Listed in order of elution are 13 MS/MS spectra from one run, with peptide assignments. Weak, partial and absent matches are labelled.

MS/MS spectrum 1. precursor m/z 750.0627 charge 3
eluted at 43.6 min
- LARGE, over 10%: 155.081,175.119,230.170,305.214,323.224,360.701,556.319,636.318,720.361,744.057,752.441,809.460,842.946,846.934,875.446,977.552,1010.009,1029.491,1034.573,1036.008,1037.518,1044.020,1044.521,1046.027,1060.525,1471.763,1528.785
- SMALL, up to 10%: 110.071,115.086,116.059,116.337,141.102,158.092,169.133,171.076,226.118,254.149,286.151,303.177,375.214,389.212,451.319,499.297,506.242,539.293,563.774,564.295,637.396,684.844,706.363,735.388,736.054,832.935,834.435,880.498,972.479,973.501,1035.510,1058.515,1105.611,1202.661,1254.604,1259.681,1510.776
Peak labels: y1 +R 175.119; y3 +GA 303.177; y5 +PV 499.297; y6 +G 556.319; y8 +PV 752.441; y9 +G 809.460; y10 +A 880.498; y11 +P 977.552; y12 +G 1034.573; y13 +A 1105.611; y14 +P 1202.661; y15 +G 1259.681; y17 +ET(-h2o) 1471.763; y18 +G 1528.785; y19++ +R 842.946; b3 +(tmtpro)-SGD 564.295; b4++ +R 360.701; b5++ +G 389.212; b11++ 636.318; b12++ +P 684.844; b13++ +A 720.361; b16++ +GPV 846.934; b17++ +G 875.446; b19++ +PV 973.501; y1-NH3 158.092; y3-NH3 286.151; y6-NH3 539.293; y18-H2O 1510.776; y19-NH3++ 834.435; b8-NH3 1029.491; b9-NH3++ 563.774; b11-NH3 1254.604; p-H2O+++ 744.057; internal-GP 155.081; internal-GPA 226.118; internal-GPV 254.149; cleaved tag 305.214
Putative IDs:
1) (tmtpro)-SGDRGET(-h2o)GPAGPAGPVGPVGAR 65%
2) (tmtpro)-SGDRGE(-h2o)TGPAGPAGPVGPVGAR 25%
These differ only in where the modification sits.
Source protein: Collagen alpha-1(I) chain (COL1A1, P02452) | Location: 1063-1084

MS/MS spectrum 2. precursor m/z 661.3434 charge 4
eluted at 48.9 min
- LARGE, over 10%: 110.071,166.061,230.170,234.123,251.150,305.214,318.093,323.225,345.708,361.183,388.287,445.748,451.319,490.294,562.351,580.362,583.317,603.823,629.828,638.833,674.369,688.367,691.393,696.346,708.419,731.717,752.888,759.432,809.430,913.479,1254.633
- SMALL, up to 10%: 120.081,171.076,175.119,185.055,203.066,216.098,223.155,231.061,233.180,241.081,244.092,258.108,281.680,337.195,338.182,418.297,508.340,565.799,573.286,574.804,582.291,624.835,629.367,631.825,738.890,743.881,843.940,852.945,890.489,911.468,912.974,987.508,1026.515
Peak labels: y1 +K(tmtpro) 451.319; y2 +E 580.362; y3 +Q 708.419; b1 +(tmtpro)-I 418.297; b8++ 574.804; b9++ +Q 638.833; b10++ +V 688.367; b11++ +E 752.888; b12++ +L 809.430; b13++ +S 852.945; y2-H2O 562.351; y2-H2O++ 281.680; y3-NH3 691.393; y3-H2O++ 345.708; b8-H2O++ 565.799; b9-H2O++ 629.828; b11-H2O++ 743.881; b13-H2O++ 843.940; internal-SN(deam)-H2O 185.055; internal-SN(deam) 203.066; internal-QS 216.098; internal-N(deam)D 231.061; internal-DQ 244.092; internal-QE 258.108; internal-SN(deam)D 318.093; immonium H 110.071; immonium F 120.081; cleaved tag 305.214
Putative IDs:
1) (tmtpro)-IHSGSFQSQVELSN(deam)DQEK(tmtpro) 90%
Molecular formula: C101[13C]14H182N26[15N]4O40 | Theoretical neutral mass: 2641.3481 Da | Error: -1.4 ppm | Explained intensity: 54% | Source protein: Apolipoprotein B-100 (APOB, P04114) | Location: 3639-3656

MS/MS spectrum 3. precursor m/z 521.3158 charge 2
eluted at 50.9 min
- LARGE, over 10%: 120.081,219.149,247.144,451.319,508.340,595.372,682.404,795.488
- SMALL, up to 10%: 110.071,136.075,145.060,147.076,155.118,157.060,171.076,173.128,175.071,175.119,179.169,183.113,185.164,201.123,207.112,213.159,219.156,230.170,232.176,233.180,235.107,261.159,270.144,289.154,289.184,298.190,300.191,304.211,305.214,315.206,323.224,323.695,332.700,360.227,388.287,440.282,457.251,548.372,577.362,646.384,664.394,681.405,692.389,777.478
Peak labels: y1 +K(tmtpro) 451.319; y2 +G 508.340; y3 +S 595.372; y4 +S 682.404; y5 +L 795.488; b2 +FV 247.144; b3 +L 360.227; y3-H2O 577.362; y4-H2O 664.394; y4-H2O++ 332.700; y5-H2O 777.478; a2 219.149; internal-SG 145.060; internal-SS-CO 147.076; internal-SS-H2O 157.060; internal-LS-CO 173.128; internal-SS 175.071; internal-LS-H2O 183.113; internal-VL-CO 185.164; internal-LS 201.123; internal-VL 213.159; internal-VLS 300.191; immonium F 120.081; cleaved tag 305.214
Putative IDs:
1) FVLSSGK(tmtpro) 98%
Molecular formula: C42[13C]7H81N9[15N]2O13 | Theoretical neutral mass: 1040.6191 Da | Error: -2.0 ppm | Explained intensity: 86% | Source protein: Calreticulin (CALR, P27797) | Location: 49-55

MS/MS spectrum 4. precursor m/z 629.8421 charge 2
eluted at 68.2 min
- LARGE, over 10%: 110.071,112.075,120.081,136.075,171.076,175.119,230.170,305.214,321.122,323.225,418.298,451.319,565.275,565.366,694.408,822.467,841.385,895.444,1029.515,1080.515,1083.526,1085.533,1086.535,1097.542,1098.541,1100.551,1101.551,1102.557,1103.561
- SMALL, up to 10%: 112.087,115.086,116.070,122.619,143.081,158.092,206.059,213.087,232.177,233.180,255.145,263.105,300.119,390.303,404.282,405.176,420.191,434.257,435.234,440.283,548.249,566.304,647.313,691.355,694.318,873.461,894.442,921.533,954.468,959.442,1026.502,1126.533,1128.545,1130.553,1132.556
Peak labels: y1 +R 175.119; y4 +QVM(diox) 565.275; y5 +E 694.318; y6 +F 841.385; b1 +(tmtpro)-L 418.298; b2 +F 565.366; b3 +E 694.408; b4 +Q 822.467; b5 +V 921.533; y1-NH3 158.092; y2-NH3 321.122; y3-NH3 420.191; y4-NH3 548.249; a1 390.303; internal-FEQ 405.176; immonium R-NH3 112.087; immonium F 120.081; cleaved tag 305.214
Putative IDs:
1) (tmtpro)-LFEQVM(diox)R 90%
Molecular formula: C49[13C]7H92N12[15N]2O16S | Theoretical neutral mass: 1257.6712 Da | Error: -1.2 ppm | Explained intensity: 26% | Source protein: Myeloperoxidase (MPO, P05164) | Location: 572-578

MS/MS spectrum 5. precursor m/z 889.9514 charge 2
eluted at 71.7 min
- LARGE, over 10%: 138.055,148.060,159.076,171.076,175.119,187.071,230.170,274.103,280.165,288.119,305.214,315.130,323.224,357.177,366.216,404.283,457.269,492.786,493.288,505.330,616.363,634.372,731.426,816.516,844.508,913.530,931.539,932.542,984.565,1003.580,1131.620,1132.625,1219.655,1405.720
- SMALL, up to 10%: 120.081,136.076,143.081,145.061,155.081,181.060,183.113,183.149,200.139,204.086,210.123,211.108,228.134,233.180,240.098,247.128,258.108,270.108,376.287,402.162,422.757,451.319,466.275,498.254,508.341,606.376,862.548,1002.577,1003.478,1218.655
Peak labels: y1 +E 148.060; y2 +V 247.128; b1 +(tmtpro)-V 404.283; b2 +T 505.330; b3 +E 634.372; b4 +P 731.426; b5 +I 844.508; b6 +S 931.539; b7 +A 1002.577; b8 +E 1131.620; b9 +S 1218.655; y3-H2O 357.177; b3-H2O 616.363; b6-H2O 913.530; b7-H2O 984.565; a1 376.287; a3 606.376; a5 816.516; internal-SAE-H2O 270.108; internal-ESG 274.103; internal-SAE 288.119; internal-GEQ 315.130; internal-SGEQ 402.162; internal-PISAE 498.254; cleaved tag 305.214; b6 isotope 932.542; b8 isotope 1132.625
Putative IDs:
1) (tmtpro)-VTEPISAESGEQVE 99%
Molecular formula: C69[13C]7H124N16[15N]2O30 | Theoretical neutral mass: 1777.8906 Da | Error: -1.3 ppm | Explained intensity: 55% | Source protein: Apolipoprotein L1 (APOL1, O14791) | Location: 306-319 | Termini: one end was not made by the enzyme

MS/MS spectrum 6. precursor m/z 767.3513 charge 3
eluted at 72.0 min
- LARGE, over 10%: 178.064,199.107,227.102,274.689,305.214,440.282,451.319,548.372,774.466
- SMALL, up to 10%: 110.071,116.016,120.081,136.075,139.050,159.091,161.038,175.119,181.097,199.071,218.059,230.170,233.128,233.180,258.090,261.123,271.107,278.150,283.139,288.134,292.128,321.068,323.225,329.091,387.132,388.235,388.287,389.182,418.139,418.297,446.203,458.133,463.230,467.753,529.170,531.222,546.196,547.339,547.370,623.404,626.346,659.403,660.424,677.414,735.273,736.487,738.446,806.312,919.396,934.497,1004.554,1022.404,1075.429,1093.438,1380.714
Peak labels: y1 +K(tmtpro) 451.319; y2 +P 548.372; y2++ 274.689; y3 +E 677.414; y4 +P 774.466; y5 +C(cam) 934.497; y5++ 467.753; b2 +WT 288.134; b8 1022.404; b9 +A 1093.438; y3-H2O 659.403; b9-H2O 1075.429; internal-TP-H2O 181.097; internal-TP 199.107; internal-GC(cam) 218.059; internal-PE 227.102; internal-PY-CO 233.128; internal-C(cam)P 258.090; internal-PY 261.123; internal-YQ 292.128; internal-C(cam)C(cam) 321.068; internal-C(cam)PE 387.132; internal-PYQ 389.182; internal-GC(cam)EA 418.139; internal-PYQG 446.203; internal-PYQGC(cam)E 735.273; immonium Y 136.075; immonium W 159.091; cleaved tag 305.214
Putative IDs:
1) WTPYQGC(cam)EALC(cam)C(cam)PEPK(tmtpro) 99%
Molecular formula: C94[13C]7H151N23[15N]2O30S3 | Theoretical neutral mass: 2299.0396 Da | Error: -3.3 ppm | Explained intensity: 66% | Source protein: C4b-binding protein alpha chain (C4BPA, P04003) | Location: 354-369

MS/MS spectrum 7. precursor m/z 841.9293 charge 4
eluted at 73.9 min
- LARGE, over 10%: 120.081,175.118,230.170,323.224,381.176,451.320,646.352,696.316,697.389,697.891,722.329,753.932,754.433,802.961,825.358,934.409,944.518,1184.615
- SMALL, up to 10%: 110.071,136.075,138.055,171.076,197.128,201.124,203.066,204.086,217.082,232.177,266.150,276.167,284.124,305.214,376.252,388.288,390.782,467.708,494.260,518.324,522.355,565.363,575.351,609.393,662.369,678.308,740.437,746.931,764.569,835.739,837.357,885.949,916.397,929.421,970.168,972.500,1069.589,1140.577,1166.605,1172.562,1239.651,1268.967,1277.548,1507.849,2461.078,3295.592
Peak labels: y1 +R 175.118; y2 +T 276.167; y6 722.329; y7 +D 837.357; y8 +P 934.409; y8++ 467.708; y11 +DQ(deam)V 1277.548; y17++ 929.421; b7++ 697.891; b8 +I 1507.849; b8++ 754.433; b9++ +P 802.961; b12++ +PAD 944.518; b16++ 1166.605; y8-H2O 916.397; internal-VP 197.128; internal-LS 201.124; internal-SD 203.066; internal-DT 217.082; internal-PPA 266.150; internal-PAD 284.124; internal-PPAD 381.176; internal-PPADL 494.260; cleaved tag 305.214
Putative IDs:
1) (tmtpro)-EGVQK(tmtpro)EDIPPADLSDQ(deam)VPDTESETR 75%
2) (tmtpro)-EGVQK(tmtpro)EDIPPADLSDQVPDTESETR as its M+1 isotope 10%
Deamidation and a 13C precursor both add about 1 Da.
Source protein: Complement C3 (C3, P01024) | Location: 955-979

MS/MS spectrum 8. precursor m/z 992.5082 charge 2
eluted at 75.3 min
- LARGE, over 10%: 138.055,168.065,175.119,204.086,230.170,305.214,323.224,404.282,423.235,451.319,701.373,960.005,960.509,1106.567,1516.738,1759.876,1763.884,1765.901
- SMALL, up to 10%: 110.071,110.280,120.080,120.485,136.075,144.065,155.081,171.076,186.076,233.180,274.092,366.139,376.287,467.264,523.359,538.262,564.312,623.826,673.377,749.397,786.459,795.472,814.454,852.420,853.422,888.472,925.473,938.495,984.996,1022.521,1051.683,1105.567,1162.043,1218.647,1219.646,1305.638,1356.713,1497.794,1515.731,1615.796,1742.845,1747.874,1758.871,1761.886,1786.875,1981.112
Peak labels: y1 +R 175.119; y3 +FT 423.235; y4 +D 538.262; y7 +NVT 852.420; y9 +GI 1022.521; b1 +(tmtpro)-V 404.282; b2 +C(cam) 564.312; b3 +H 701.373; b4 +L 814.454; y10-CH4SO 1105.567; y11-CH4SO 1218.647; y13-CH4SO 1515.731; a1 376.287; a3 673.377; a4 786.459; p-CH4SO++ 960.005; immonium H 110.071; immonium F 120.080; cleaved tag 305.214; y7 isotope 853.422; p-CH4SO++ isotope 960.509; y10-CH4SO isotope 1106.567; y11-CH4SO isotope 1219.646; y13-CH4SO isotope 1516.738
Putative IDs:
1) (tmtpro)-VC(cam)HLM(ox)GINVTDFTR as its M+1 isotope 99%
Molecular formula: C79[13C]7H140N22[15N]2O25S2 | Theoretical neutral mass: 1982.0038 Da | Explained intensity: 53% | Source protein: Myosin-11 (MYH11, P35749) | Location: 381-394

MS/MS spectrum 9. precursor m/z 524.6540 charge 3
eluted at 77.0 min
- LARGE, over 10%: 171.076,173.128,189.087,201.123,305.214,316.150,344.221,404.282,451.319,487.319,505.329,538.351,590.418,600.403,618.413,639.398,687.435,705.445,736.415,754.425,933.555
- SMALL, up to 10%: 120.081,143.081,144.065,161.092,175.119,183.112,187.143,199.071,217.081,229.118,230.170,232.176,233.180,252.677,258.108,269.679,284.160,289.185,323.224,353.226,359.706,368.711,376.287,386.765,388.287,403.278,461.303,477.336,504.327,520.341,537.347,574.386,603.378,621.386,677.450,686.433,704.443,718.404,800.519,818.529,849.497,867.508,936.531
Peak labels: no assignments
Putative IDs: no reliable match

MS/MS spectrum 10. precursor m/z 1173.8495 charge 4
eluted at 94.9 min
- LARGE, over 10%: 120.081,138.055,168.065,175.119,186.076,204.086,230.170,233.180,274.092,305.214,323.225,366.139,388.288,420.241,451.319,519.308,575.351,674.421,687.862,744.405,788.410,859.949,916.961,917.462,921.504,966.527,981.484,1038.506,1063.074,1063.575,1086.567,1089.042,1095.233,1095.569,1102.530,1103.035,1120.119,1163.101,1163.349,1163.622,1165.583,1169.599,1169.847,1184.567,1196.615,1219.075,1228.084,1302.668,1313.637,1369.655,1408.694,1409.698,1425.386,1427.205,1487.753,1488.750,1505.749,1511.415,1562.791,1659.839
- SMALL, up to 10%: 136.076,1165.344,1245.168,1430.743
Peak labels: y1 +R 175.119; y5 575.351; y6 +V 674.421; y8 +YE 966.527; y9 +E 1095.569; y10 +T 1196.615; y12 +PD 1408.694; y16++ 1063.074; y23++ 1487.753; b1 +(tmtpro)-D 420.241; b2 +V 519.308; b5 +PGD 788.410; b10++ 687.862; b11++ +L 744.405; b14++ +TED 916.961; b15++ +E 981.484; b16++ +N 1038.506; b17++ +Q 1102.530; b22++ 1369.655; b24+++ +LK(tmtpro) 1095.233; b19-NH3++ 1219.075; immonium Y 136.076; cleaved tag 305.214; b14++ isotope 917.462; y16++ isotope 1063.575; b17++ isotope 1103.035; y12 isotope 1409.698
Putative IDs:
1) (tmtpro)-DVPGDRTTIDLTEDENQYSIGNLK(tmtpro)PDTEYEVSLISR as its M+1 isotope 90%
Molecular formula: C190[13C]14H326N48[15N]4O73 | Theoretical neutral mass: 4690.3747 Da | Explained intensity: 50% | Source protein: Tenascin (TNC, P24821) | Location: 841-876

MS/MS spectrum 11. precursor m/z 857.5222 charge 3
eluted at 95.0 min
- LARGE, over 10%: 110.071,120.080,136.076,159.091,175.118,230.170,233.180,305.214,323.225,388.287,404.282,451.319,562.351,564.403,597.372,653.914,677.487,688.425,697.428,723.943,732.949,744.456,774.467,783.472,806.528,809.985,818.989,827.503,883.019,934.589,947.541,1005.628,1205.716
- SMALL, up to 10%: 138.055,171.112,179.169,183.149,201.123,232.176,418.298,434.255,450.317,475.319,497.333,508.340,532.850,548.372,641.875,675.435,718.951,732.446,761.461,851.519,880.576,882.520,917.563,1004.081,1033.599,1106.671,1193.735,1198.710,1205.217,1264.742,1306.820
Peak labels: y1 +K(tmtpro) 451.319; y2 +I 564.403; y3 +I 677.487; y4 +E 806.528; y5 +Q 934.589; y6 +A 1005.628; y7 +T 1106.671; y9 +SA 1264.742; b2 +(tmtpro)-E(me)K(tmtpro) 880.576; b3++ +I 497.333; b4++ +A 532.850; b5 +E 1193.735; b5++ 597.372; b6 +L 1306.820; b6++ 653.914; b7++ +S 697.428; b8++ +A 732.949; b9++ +T 783.472; b10++ +A 818.989; b11++ +Q 883.019; b12++ +E 947.541; b13++ +I 1004.081; y5-NH3 917.563; b7-H2O++ 688.425; b8-H2O++ 723.943; b9-H2O++ 774.467; b10-H2O++ 809.985; p-H2O+++ 851.519; internal-LS 201.123; cleaved tag 305.214
Putative IDs:
1) (tmtpro)-E(me)K(tmtpro)IAELSATAQEIIK(tmtpro) 85%
Molecular formula: C97[13C]21H203N21[15N]6O34 | Theoretical neutral mass: 2569.5512 Da | Error: -2.5 ppm | Explained intensity: 62% | Source protein: Apolipoprotein B-100 (APOB, P04114) | Location: 4464-4478

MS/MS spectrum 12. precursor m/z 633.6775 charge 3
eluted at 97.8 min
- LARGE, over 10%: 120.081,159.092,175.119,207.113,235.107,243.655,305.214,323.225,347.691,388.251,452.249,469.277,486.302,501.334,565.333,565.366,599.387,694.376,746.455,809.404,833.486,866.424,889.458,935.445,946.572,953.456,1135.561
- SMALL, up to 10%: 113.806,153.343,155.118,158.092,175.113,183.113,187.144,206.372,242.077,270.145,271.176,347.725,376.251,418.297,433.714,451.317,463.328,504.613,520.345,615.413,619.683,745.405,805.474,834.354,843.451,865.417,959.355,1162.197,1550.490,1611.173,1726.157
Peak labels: y1 +R 175.119; y4 +PTL 486.302; y4++ 243.655; y5 +L 599.387; y6 +F 746.455; y7 +S 833.486; y8 +L 946.572; b1 +(tmtpro)-M(ox) 452.249; b2 +I 565.333; b3 +E 694.376; b4 +N(deam) 809.404; b5 +G 866.424; b6 +S 953.456; y1-NH3 158.092; y2-NH3 271.176; y4-NH3 469.277; b2-CH4SO 501.334; b4-CH4SO 745.405; b6-CH4SO 889.458; b6-H2O 935.445; b8-H2O 1135.561; internal-SF-CO 207.113; internal-SF 235.107; immonium F 120.081; cleaved tag 305.214
Putative IDs:
1) (tmtpro)-M(ox)IEN(deam)GSLSFLPTLR 99%
Molecular formula: C78[13C]7H140N18[15N]2O26S | Theoretical neutral mass: 1898.0144 Da | Error: -2.0 ppm | Explained intensity: 75% | Source protein: Biglycan (BGN, P21810) | Location: 267-280

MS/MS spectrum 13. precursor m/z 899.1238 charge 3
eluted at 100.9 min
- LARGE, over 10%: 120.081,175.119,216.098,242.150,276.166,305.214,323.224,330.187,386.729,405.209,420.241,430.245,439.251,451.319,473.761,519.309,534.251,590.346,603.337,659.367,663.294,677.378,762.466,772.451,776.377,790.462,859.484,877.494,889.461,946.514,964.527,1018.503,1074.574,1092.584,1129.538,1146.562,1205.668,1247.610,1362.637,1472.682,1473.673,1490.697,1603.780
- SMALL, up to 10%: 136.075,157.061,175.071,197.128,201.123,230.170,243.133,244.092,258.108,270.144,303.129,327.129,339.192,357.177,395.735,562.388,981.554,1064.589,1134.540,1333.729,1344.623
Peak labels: y1 +R 175.119; y2 +T 276.166; y3 +E 405.209; y4 +E 534.251; y5 +Q(deam) 663.294; y6 +L 776.377; y7 +L 889.461; y8 +E 1018.503; y9 +Q 1146.562; y10 +T 1247.610; y11 +D 1362.637; y12 +Q 1490.697; y13 +L 1603.780; b1 +(tmtpro)-D 420.241; b2 +V 519.309; b3 +A 590.346; b4 +S 677.378; b5 +L 790.462; b6 +S 877.494; b7 +S 964.527; b8 +Q 1092.584; b9 +L 1205.668; b10 +Q 1333.729; y9-NH3 1129.538; y11-H2O 1344.623; y12-H2O 1472.682; y12-NH3 1473.673; b4-H2O 659.367; b5-H2O 772.451; b6-H2O 859.484; b7-H2O 946.514; b8-H2O 1074.574; a5 762.466; a8 1064.589; internal-SS-H2O 157.061; internal-SS 175.071; internal-SL 201.123; internal-SQ 216.098; internal-QL 242.150; internal-EL 243.133; internal-QD 244.092; internal-QE 258.108; internal-SSQ 303.129; internal-LQD 357.177; cleaved tag 305.214
Putative IDs:
1) (tmtpro)-DVASLSSQLQDTQELLQ(deam)EETR 99%
Molecular formula: C106[13C]7H188N28[15N]2O45 | Theoretical neutral mass: 2694.3520 Da | Error: -0.9 ppm | Explained intensity: 82% | Source protein: Myosin-11 (MYH11, P35749) | Location: 1309-1329

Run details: This sample is of Homo sapiens origin. Protease: trypsin. Which instrument and fragmentation? Orbitrap Exploris 480 and HCD.